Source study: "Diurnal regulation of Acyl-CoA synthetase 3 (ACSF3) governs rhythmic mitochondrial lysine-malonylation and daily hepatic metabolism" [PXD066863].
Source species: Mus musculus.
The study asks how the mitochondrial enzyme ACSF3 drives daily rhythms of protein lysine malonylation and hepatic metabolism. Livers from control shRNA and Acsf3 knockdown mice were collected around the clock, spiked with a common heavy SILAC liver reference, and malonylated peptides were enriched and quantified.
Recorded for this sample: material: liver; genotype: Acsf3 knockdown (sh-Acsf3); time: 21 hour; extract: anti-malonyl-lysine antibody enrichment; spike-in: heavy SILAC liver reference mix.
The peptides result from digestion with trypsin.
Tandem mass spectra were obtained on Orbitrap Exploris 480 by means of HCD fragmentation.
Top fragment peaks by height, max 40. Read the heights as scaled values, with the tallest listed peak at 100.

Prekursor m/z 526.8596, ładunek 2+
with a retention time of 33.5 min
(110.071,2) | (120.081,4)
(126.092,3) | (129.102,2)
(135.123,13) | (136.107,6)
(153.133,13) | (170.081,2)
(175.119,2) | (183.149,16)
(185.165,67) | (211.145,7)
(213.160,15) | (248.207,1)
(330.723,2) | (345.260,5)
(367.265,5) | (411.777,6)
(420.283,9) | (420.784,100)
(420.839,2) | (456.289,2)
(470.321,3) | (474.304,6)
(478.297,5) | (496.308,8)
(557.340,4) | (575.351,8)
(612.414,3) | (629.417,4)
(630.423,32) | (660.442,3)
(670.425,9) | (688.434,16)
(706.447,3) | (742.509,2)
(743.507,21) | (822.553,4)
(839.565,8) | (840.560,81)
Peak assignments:
y1 153.13
y3 367.27
y4 496.31
y5 630.42
y6 743.51
y7 840.56
y7(2+) 420.78
y8(2+) 470.32
b2 213.16
y1-H2O 135.12
y1-NH3 136.11
y2-H2O 248.21
y4-H2O 478.30
y5-H2O 612.41
y7-H2O 822.55
y7-H2O(2+) 411.78
a2 185.17
int(PL-CO) 183.15
int(PL) 211.15
int(PLK[Label:13C(6)]) 345.26
int(PLK[Label:13C(6)]E) 474.30
int(PLK[Label:13C(6)]ET) 575.35
int(PLK[Label:13C(6)]ETI) 688.43
Putative peptide: LVPLK[Label:13C(6)]ETIK[Label:13C(6)]
Chance of being right: 0.99
Other possibilities: nothing close
Modified residues: a heavy SILAC label on K5 and a heavy SILAC label on K9; Elemental formula: C37[13C]12H89N11O13; Calculated monoisotopic mass: 1051.7044 Da; Precursor error: +0.2 ppm; Cleavages seen: 7 of 8; Residues whose order the peaks leave open: T7-I8